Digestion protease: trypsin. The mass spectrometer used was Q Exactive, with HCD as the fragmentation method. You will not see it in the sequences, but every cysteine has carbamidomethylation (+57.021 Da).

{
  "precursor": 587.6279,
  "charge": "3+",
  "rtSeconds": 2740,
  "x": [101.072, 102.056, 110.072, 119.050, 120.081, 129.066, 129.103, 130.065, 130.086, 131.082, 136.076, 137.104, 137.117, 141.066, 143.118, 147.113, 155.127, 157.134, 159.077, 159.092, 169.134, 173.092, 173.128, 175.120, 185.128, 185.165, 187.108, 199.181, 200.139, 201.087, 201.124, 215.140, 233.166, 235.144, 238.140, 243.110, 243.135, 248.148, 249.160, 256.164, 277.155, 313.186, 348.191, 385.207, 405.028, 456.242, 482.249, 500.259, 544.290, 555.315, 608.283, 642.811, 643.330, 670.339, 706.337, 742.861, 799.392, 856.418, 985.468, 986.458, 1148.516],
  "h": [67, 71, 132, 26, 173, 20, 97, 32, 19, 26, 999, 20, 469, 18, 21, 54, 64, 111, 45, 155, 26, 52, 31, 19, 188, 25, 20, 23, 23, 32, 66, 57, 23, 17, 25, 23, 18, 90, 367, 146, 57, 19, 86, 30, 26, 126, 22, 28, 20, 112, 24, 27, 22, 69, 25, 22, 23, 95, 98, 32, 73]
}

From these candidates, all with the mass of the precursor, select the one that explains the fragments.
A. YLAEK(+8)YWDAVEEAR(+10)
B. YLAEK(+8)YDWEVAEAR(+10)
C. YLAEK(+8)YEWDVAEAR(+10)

The answer is YLAEK(+8)YEWDVAEAR(+10), option C.

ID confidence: very strong
Fragment matches:
y1 185.128
y2 256.164
y3 385.207
y4 456.242
y5 555.315
y6 670.339
y7 856.418
y8 985.468
y9 1148.516
y10 2+ 642.811
y12 2+ 742.861
y13 2+ 799.392
b2 277.155
b3 348.191
a2 249.160
internal AE-CO 173.092
internal AE 201.087
internal AEK(+8)Y 500.259
E immonium 102.056
Y immonium 136.076
W immonium 159.092